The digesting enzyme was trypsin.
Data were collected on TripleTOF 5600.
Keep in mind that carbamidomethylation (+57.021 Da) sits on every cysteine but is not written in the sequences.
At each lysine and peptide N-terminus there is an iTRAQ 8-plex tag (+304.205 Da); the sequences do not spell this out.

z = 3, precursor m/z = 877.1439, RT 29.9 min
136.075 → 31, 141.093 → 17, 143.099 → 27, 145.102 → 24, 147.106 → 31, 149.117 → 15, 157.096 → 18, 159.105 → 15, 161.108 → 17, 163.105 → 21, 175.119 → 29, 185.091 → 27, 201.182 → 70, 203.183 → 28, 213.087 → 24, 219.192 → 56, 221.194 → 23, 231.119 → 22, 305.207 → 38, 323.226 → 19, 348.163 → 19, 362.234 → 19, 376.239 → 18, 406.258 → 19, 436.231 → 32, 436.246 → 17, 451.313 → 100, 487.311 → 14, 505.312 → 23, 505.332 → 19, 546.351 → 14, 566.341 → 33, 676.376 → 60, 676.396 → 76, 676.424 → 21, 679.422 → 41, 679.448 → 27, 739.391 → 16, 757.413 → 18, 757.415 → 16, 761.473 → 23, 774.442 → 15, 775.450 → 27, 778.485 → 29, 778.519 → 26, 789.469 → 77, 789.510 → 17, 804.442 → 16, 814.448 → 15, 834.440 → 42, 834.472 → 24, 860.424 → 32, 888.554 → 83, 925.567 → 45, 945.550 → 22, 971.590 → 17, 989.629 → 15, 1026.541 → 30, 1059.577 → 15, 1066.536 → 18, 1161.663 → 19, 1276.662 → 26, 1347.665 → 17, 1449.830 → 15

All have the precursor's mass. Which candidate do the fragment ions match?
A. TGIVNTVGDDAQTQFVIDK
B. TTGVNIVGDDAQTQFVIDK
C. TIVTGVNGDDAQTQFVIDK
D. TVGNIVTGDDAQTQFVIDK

Candidate D. Matches (b and y ions) = 9 for A, 8 for B, 8 for C and 12 for D.

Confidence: firm
Assignments: 406.258 [b1+]; 451.313 [y1+]; 487.311 [b2-H2O+]; 505.332 [b2+]; 566.341 [y2+]; 676.396 [b4+]; 679.422 [y3+]; 761.473 [y4-NH3+]; 778.485 [y4+]; 789.469 [b5+]; 888.554 [b6+]; 925.567 [y5+]; 971.590 [b7-H2O+]; 1161.663 [b9+]; 1276.662 [b10+]